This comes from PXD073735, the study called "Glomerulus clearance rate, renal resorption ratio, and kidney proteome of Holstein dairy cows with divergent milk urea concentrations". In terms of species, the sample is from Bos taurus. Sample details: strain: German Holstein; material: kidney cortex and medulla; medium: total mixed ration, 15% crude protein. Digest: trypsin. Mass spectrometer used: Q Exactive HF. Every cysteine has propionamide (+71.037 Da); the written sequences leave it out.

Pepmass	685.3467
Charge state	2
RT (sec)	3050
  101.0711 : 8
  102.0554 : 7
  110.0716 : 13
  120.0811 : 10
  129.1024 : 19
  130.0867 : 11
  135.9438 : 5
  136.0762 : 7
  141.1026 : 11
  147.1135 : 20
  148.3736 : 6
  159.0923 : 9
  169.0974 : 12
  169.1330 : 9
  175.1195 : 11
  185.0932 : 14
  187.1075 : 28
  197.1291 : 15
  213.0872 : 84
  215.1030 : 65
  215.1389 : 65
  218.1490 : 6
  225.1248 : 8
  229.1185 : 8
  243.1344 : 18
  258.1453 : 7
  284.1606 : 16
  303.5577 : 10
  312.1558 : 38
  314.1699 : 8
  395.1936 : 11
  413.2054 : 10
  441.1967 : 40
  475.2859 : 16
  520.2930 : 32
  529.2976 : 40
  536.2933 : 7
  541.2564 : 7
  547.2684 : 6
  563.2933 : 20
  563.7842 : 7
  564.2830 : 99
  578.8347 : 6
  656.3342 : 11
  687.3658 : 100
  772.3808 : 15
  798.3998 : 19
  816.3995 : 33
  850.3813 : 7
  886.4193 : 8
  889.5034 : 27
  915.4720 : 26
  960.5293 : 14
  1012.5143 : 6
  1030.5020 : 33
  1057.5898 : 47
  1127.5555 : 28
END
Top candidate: ELPDVEPDSLQK
Estimated confidence: 0.99
Precursor mass error: +1.1 ppm
Matched intensity: 59%
Bonds covered: 7 of 11
Organism: Bos taurus
Observed mass: 1368.679 Da
Stretches of unproven order: E1-L2, P7-D8, S9-Q11
Annotation: [(147.1135, "y1"), (475.2859, "y4"), (687.3658, "y6"), (816.3995, "y7"), (915.4720, "y8"), (1030.5020, "y9"), (1127.5555, "y10"), (564.2830, "y10++"), (243.1344, "b2"), (129.1024, "y1-H2O"), (130.0867, "y1-NH3"), (258.1453, "y2-NH3"), (798.3998, "y7-H2O"), (225.1248, "b2-H2O"), (102.0554, "a1"), (215.1389, "a2"), (185.0932, "int(PD-CO)"), (213.0872, "int(PD)"), (229.1185, "int(VE)"), (312.1558, "int(PDV)"), (413.2054, "int(PDSL)"), (441.1967, "int(PDVE)"), (541.2564, "int(PDSLQ)"), (101.0711, "immonium Q")]
Likely interfering peptide: DVVPATETGVALAK/2 at m/z 685.88, with b2 215.1030, y2 218.1490, b3 314.1699, y9 889.5034, y10 960.5293, y11 1057.5898